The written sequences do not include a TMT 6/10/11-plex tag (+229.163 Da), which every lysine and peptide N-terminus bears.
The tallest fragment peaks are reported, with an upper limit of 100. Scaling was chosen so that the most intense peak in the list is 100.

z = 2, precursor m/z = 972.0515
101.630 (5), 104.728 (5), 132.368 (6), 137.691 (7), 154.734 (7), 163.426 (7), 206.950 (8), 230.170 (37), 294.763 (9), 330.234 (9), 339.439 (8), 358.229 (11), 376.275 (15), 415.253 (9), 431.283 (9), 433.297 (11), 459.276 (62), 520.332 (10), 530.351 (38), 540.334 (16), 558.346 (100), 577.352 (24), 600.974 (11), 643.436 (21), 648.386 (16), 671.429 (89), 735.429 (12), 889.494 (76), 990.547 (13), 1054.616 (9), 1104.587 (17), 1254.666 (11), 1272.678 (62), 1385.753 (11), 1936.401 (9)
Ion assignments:
376.275,y1
433.297,y2
520.332,y3
577.352,y4
648.386,y5
735.429,y6
889.494,y8
990.547,y9
1104.587,y10
1272.678,y12
1385.753,y13
358.229,b2
459.276,b3
558.346,b4
671.429,b5
1054.616,b9
1254.666,y12-H2O
540.334,b4-H2O
330.234,a2
431.283,a3
530.351,a4
643.436,a5
230.170,intact tag
Putative peptide: GATVLPANTPGSAGSGK
Reliability: 0.99
Modifications: only the fixed ones
Molecular formula: C78[13C]8H145N21[15N]2O27
Calculated monoisotopic mass: 1942.0889 Da
Error: -0.3 ppm
Intensity explained: 88%
Cleavages seen: 13 of 16
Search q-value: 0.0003
Species: Canis lupus
Stretches of unproven order: G1-A2, P6-A7, P10-G11

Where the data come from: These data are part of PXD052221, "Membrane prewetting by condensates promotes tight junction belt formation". Sample origin: Canis lupus familiaris. Sample details: strain: MDCK-II. The proteins were cleaved with trypsin. For these measurements the instrument was Orbitrap Fusion Lumos.